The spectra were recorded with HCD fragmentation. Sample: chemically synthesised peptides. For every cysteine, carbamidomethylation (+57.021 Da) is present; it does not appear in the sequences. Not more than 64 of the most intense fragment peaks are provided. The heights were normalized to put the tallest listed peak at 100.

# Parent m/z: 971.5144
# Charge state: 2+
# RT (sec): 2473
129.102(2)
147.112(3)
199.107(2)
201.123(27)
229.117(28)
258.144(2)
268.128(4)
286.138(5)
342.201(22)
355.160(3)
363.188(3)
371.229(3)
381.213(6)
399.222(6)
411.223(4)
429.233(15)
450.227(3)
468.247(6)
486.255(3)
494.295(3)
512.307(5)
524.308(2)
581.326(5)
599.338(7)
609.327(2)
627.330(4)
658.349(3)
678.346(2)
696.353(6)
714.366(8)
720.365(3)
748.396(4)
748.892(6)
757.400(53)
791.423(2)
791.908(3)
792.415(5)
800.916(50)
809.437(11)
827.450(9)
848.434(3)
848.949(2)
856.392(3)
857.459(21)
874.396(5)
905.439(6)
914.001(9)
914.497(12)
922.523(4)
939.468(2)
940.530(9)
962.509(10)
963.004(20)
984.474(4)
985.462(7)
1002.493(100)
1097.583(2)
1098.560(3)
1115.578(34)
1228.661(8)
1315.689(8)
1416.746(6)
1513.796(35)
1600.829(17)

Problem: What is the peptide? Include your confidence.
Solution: {"DIISPTSILPGQRNSSEK": "99%"}

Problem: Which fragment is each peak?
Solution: 1002.493 -> y9 | 757.400 -> y14^2 | 800.916 -> y15^2 | 1513.796 -> y14 | 1115.578 -> y10 | 229.117 -> b2 | 201.123 -> a2 | 342.201 -> b3 | 857.459 -> y16^2 | 963.004 -> precursor-NH3^2 | 1600.829 -> y15 | 429.233 -> b4 | 914.497 -> y17^2 M+1 | 809.437 -> b8-H2O | 962.509 -> precursor-H2O^2 | 914.001 -> y17^2 | 827.450 -> b8 | 940.530 -> b9 | 1315.689 -> y12 | 1228.661 -> y11 | 714.366 -> b7 | 599.338 -> a6 | 985.462 -> y9-NH3 | 399.222 -> int ISPT | 696.353 -> b7-H2O | 748.892 -> y14-NH3^2 | 905.439 -> y8 | 1416.746 -> y13 | 792.415 -> y15-H2O^2 M+1 | 512.307 -> int PTSIL | 286.138 -> int SPT | 268.128 -> int SPT-H2O | 984.474 -> y9-H2O | 922.523 -> b9-H2O | 627.330 -> b6 | 411.223 -> b4-H2O | 748.396 -> y14-H2O^2 | 1098.560 -> y10-NH3 | 720.365 -> y6 | 658.349 -> y12^2 | 147.112 -> y1 | 791.908 -> y15-H2O^2 | 363.188 -> y3 | 258.144 -> y2-H2O | 199.107 -> int PT | 129.102 -> y1-H2O | 609.327 -> b6-H2O | 848.949 -> y16-NH3^2

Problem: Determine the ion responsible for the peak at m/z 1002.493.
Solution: m/z 1002.493, ion y9, the last 9 residues (PGQRNSSEK), charge 1+.

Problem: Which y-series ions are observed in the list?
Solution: y1, y3, y6, y8, y9, y10, y11, y12, y13, y14, y15, y16 and y17.

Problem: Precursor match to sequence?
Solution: The theoretical m/z is 971.5156, which gives an error of -1.3 ppm.

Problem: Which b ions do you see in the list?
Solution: b2, b3, b4, b6, b7, b8 and b9.